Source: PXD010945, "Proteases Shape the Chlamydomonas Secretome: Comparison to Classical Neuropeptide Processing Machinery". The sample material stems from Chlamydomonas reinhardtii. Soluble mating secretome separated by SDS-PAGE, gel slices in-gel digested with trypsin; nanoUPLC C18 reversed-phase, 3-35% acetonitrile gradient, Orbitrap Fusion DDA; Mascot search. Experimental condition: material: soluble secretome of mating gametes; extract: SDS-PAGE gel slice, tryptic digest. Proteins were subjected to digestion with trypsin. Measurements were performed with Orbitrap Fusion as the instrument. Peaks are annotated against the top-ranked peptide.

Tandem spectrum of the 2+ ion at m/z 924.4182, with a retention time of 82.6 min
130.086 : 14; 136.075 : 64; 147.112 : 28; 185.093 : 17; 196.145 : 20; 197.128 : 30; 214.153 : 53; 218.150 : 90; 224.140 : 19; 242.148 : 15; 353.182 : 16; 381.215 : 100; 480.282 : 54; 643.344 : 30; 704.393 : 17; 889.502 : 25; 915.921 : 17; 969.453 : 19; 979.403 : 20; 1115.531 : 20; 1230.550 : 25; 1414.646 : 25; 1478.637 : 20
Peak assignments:
| m/z | ion |
|---|---|
| 381.215 | y3 |
| 218.150 | y2 |
| 136.075 | Imm-Y |
| 480.282 | y4 |
| 214.153 | a2 |
| 643.344 | y5 |
| 147.112 | y1 |
| 1230.550 | y10 |
| 1115.531 | y9 |
| 1478.637 | y12 |
| 224.140 | b2-H2O |
| 915.921 | precursor-NH3++ |
| 353.182 | b3-NH3 |
| 242.148 | b2 |
| 130.086 | y1-NH3 |
Shortlist:
1) QLQTM[Oxidation]DDDELYVYAK, probability 99%
Molecular formula: C80H122N18O30S
Calculated mass: 1846.8295 Da
Precursor error: -4.1 ppm
Bonds covered: 9 of 14
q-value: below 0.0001
Measured neutral mass: 1846.822 Da